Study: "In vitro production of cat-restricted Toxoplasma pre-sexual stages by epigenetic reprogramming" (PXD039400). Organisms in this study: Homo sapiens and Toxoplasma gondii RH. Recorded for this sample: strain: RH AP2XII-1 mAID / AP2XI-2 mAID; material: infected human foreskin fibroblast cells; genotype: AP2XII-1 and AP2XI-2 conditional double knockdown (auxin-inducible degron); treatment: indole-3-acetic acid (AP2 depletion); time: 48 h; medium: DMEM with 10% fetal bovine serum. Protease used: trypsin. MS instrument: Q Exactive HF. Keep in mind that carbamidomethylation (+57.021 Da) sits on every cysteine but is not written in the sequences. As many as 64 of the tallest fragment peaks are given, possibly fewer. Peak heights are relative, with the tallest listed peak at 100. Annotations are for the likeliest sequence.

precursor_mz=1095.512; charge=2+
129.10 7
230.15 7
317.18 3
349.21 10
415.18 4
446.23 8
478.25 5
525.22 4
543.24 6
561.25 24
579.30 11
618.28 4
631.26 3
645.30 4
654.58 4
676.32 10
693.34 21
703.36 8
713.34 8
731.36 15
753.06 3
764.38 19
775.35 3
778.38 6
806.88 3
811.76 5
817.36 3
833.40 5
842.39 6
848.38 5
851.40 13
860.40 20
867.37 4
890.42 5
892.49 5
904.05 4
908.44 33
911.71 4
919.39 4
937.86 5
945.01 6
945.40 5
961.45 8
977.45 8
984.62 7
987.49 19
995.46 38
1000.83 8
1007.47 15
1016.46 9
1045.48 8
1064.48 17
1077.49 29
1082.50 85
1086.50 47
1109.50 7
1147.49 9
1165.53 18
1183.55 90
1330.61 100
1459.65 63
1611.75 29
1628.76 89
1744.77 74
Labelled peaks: 349.21 = y3+ | 478.25 = y4+ | 579.30 = y5+ | 693.34 = y6+ | 764.38 = y7+ | 908.44 = y9+ | 995.46 = y10+ | 1082.50 = y11+ | 1183.55 = y12+ | 1330.61 = y13+ | 1459.65 = y14+ | 230.15 = b2+ | 317.18 = b3+ | 446.23 = b4+ | 561.25 = b5+ | 618.28 = b6+ | 731.36 = b7+ | 860.40 = b8+ | 1007.47 = b9+ | 129.10 = y1-H2O+ | 676.32 = y6-NH3+ | 833.40 = y8-H2O+ | 890.42 = y9-H2O+ | 977.45 = y10-H2O+ | 1064.48 = y11-H2O+ | 1165.53 = y12-H2O+ | 1611.75 = y16-H2O+ | 543.24 = b5-H2O+ | 713.34 = b7-H2O+ | 842.39 = b8-H2O+ | 1086.50 = precursor-H2O++ | 415.18 = internal EN[Deamidated]GL
Peptide call: TKSEN[Deamidated]GLEFTSSGSANTETTK - very high
PTMs: deamidation on N5
Chemical formula: C89H144N24O40
Monoisotopic mass: 2188.9972 Da
Bonds covered: 16 of 20